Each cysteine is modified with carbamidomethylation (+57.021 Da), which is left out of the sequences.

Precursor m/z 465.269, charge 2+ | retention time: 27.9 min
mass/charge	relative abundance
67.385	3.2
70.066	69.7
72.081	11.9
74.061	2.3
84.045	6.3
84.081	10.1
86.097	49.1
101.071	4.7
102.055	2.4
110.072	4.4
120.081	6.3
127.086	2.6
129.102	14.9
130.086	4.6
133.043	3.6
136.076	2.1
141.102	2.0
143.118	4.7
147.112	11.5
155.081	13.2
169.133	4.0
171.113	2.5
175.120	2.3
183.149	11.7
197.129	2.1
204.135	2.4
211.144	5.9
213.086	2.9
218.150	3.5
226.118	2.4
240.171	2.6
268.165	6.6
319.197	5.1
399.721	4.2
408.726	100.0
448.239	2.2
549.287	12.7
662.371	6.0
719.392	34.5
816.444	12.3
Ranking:
- LPGITETAK - 0.99
Intensity explained: 88% | Bond coverage: 8 of 8 | From protein: Succinate dehydrogenase [ubiquinone] flavoprotein subunit, mitochondrial (TGGT1_215590, A0A125YLN0) | Organism: Toxoplasma gondii | Order not fixed by the main ion series: none
Annotation: 70.066 = immonium P | 74.061 = immonium T | 84.045 = immonium E-H2O | 84.081 = immonium K-NH3 | 86.097 = immonium L/I | 102.055 = immonium E | 127.086 = int. PG-CO | 129.102 = y1-H2O | 130.086 = y1-NH3 | 143.118 = int. GI-CO | 147.112 = y1 | 155.081 = int. PG | 171.113 = int. GI | 183.149 = a2 | 211.144 = b2 | 218.150 = y2 | 240.171 = a3 | 268.165 = b3 | 319.197 = y3 | 399.721 = y8-H2O²⁺ | 408.726 = y8²⁺ | 448.239 = y4 | 549.287 = y5 | 662.371 = y6 | 719.392 = y7 | 816.444 = y8

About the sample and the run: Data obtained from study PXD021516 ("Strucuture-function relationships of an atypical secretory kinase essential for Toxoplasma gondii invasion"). Taxon: Toxoplasma gondii GT1. Toxoplasma gondii tachyzoites with the rhoptry kinase RON13 knocked down were compared with parental parasites. RON4 was immunoprecipitated and analysed by mass spectrometry to study the RON complex. The study aims to show how RON13 affects phosphorylation and invasion. Enzyme used for proteolysis: trypsin. Data acquired on Q Exactive Plus.